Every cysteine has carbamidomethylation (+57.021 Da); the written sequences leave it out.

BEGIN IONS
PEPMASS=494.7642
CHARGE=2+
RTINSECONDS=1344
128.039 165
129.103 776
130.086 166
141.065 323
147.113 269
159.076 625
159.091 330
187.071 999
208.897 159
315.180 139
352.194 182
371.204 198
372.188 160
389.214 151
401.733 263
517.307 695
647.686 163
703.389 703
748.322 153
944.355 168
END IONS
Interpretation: GEVWKQNK
Estimated confidence: confident
Next best: none
Mods: none
Precursor mass error: +0.1 ppm
Bond coverage: 5 of 7
Protein: Low-density lipoprotein receptor-related protein 2 (LRP2, P98164)
Location: 4292-4299
Observed mass: 987.514 Da
Residues the ladder does not order: G1-E2, Q6-N7
Assigned peaks: 129.103 [y1-H2O], 130.086 [y1-NH3], 147.113 [y1], 159.076 [a2], 159.091 [immonium W], 187.071 [b2], 315.180 [WK internal], 352.194 [y5^2+], 371.204 [y3-H2O], 372.188 [y3-NH3], 389.214 [y3], 401.733 [y6^2+], 517.307 [y4], 703.389 [y5]

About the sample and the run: Species of origin: Homo sapiens. The sample: run type: fraction series; material: kidney cortex biopsy, pooled; fraction: gel slice 03. The sample was digested using trypsin. The mass spectrometer used for acquisition was Q Exactive HF.